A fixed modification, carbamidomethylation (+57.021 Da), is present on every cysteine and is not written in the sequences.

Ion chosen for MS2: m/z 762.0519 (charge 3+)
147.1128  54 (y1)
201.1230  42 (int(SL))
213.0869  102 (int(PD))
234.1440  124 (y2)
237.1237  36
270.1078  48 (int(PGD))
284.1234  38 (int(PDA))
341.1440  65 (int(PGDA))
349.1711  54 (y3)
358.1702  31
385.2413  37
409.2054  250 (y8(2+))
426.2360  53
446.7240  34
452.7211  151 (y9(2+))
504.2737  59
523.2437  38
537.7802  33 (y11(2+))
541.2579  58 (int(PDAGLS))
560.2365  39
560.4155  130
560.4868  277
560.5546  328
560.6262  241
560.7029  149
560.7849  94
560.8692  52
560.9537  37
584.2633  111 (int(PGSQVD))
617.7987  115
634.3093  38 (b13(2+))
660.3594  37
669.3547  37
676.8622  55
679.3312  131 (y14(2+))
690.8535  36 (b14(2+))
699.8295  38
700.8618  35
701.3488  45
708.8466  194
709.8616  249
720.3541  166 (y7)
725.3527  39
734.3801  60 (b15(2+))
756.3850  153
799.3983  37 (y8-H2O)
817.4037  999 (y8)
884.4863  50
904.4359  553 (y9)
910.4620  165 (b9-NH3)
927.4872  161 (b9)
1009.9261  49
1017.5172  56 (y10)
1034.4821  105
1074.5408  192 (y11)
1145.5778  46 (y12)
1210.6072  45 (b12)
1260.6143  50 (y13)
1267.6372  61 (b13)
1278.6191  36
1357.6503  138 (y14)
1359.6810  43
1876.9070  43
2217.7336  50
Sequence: [Carbamyl]-KKPGDASSLPDAGLSPGSQVDSK
Assignment confidence: 99%
Modified residues: carbamylation on the N-terminus; Calculated mass: 2283.1343 Da; Precursor error: -0.2 ppm; Explained intensity: 57%; Cleavages seen: 11 of 22; From protein: Unconventional myosin-IXb (MYO9B, Q13459); Position in protein: 1391-1413; Protein's organism: Homo sapiens

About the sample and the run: Sample origin: Homo sapiens. Recorded for this sample: strain: NB4; material: cells; medium: RPMI-1640; method: label-free nanoLC-MS/MS, Q Exactive, Top10 HCD. Digestion: trypsin. Tandem mass spectra were obtained by HCD.